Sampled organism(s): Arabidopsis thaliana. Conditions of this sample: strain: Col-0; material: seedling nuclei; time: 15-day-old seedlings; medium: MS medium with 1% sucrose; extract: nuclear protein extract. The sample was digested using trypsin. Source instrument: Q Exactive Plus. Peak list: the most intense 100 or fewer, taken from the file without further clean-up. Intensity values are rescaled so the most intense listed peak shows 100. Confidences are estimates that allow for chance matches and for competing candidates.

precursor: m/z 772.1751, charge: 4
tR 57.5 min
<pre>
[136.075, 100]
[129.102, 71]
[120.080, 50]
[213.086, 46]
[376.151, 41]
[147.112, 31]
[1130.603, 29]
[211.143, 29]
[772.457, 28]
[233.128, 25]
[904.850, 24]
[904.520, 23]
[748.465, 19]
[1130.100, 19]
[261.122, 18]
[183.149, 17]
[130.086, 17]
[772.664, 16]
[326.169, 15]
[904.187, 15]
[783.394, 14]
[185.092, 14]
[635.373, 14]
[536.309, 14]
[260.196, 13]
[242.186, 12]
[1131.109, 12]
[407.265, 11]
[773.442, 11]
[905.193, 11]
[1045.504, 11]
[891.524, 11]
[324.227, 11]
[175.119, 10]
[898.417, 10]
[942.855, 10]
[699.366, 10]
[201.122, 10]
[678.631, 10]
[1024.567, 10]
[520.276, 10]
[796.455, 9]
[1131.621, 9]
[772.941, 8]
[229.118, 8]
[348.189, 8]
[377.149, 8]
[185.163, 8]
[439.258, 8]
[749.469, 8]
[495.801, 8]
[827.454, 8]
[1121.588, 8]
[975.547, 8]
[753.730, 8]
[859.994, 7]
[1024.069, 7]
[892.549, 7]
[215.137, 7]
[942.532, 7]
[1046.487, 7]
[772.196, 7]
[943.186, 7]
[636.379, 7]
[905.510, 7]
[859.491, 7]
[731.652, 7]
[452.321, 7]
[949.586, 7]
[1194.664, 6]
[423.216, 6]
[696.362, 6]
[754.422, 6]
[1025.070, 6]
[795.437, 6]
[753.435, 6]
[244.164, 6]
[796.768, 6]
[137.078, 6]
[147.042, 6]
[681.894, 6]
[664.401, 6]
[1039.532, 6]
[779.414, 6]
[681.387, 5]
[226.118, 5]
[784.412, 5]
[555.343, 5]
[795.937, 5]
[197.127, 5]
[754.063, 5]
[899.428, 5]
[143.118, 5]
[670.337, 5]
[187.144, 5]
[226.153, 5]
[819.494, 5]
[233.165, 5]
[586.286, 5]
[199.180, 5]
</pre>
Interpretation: YPDPLIKPN[+0.9840]DTIKLDLEENKIVEFIK (95%)
Modified residues: deamidation on N9 | Chemical formula: C143H229N31O44 | Monoisotopic mass: 3084.6635 Da | Matched intensity: 73% | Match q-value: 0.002 | Observed mass: 3084.671 Da
Matched peaks:
imm Y: 136.075
y1-18: 129.102
imm F: 120.080
internal PD: 213.086
b3: 376.151
y1: 147.112
y19^2 iso1: 1130.603
internal PL: 211.143
a2: 233.128
y23^3 iso2: 904.850
y23^3 iso1: 904.520
y6: 748.465
y19^2: 1130.100
b2: 261.122
internal PL-28: 183.149
y1-17: 130.086
internal DPL: 326.169
y23^3: 904.187
internal PD-28: 185.092
y5: 635.373
y4: 536.309
y2: 260.196
y2-18: 242.186
y19^2 iso2: 1131.109
y3: 407.265
internal PLI: 324.227
b6: 699.366
internal LD-28: 201.122
y17^2 iso1: 1024.567
b9^2: 520.276
y20^3: 796.455
internal LD: 229.118
y6 iso1: 749.469
y8^2: 495.801
b7: 827.454
y19-17^2: 1121.588
y19^3: 753.730
y14^2 iso1: 859.994
y17^2: 1024.069
internal TI: 215.137
y24^3: 942.532
y5 iso1: 636.379
y14^2: 859.491
internal PLIK: 452.321
y17^2 iso2: 1025.070
y13^2: 795.437
imm Y iso1: 137.078
y11^2 iso1: 681.894
internal PDPLIK: 664.401
b9: 1039.532
y11^2: 681.387
y13^2 iso1: 795.937
internal TI-18: 197.127
y19^3 iso1: 754.063
internal PN[+0.9840]DTIK: 670.337
internal TI-28: 187.144
internal KP: 226.153
b5: 586.286